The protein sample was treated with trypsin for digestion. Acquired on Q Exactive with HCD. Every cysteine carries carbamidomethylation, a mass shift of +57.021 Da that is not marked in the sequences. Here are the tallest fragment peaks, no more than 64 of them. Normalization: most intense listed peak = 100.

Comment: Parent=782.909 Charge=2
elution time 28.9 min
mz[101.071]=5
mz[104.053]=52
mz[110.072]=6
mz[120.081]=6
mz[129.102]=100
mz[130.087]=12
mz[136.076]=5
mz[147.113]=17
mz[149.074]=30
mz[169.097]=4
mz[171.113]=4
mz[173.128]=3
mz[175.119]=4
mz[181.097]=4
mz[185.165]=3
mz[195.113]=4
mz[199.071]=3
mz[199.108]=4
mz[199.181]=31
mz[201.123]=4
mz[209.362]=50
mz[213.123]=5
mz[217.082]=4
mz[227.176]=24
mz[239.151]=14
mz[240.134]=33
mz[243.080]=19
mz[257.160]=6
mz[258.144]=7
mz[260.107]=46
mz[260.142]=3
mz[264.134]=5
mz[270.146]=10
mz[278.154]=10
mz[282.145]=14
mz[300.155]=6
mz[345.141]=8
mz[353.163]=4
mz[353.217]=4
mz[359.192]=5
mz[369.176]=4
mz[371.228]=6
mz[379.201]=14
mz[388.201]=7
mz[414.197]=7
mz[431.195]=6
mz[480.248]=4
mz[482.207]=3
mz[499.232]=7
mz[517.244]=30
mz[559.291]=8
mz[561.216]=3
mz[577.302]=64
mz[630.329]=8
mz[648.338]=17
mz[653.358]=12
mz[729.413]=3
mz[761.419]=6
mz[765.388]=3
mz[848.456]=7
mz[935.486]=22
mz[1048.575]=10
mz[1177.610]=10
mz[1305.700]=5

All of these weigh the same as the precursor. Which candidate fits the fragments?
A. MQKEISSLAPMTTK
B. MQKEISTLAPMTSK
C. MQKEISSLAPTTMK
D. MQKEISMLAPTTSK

C
Compare the matched b and y ions: 15 for A, 11 for B, 17 for C and 11 for D.

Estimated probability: 99%
Fragment matches:
immonium Q: 101.071
immonium M: 104.053
y1-H2O: 129.102
y1-NH3: 130.087
y1: 147.113
int(AP): 169.097
int(PT-CO): 171.113
int(IS-CO): 173.128
int(PT-H2O): 181.097
int(PT): 199.108
int(IS): 201.123
int(KE-H2O): 240.134
b2-NH3: 243.080
int(QK): 257.160
int(KE): 258.144
b2: 260.107
y2-H2O: 260.142
int(APT): 270.146
y2: 278.154
int(PTT-H2O): 282.145
int(PTT): 300.155
int(KEI-H2O): 353.217
int(SSLA): 359.192
int(KEI): 371.228
y3: 379.201
b3: 388.201
int(PTTM): 431.195
y4: 480.248
b4-H2O: 499.232
b4: 517.244
y5-H2O: 559.291
y5: 577.302
b5: 630.329
y6: 648.338
y12^2+: 653.358
y7: 761.419
y8: 848.456
y9: 935.486
y10: 1048.575
y11: 1177.610
y12: 1305.700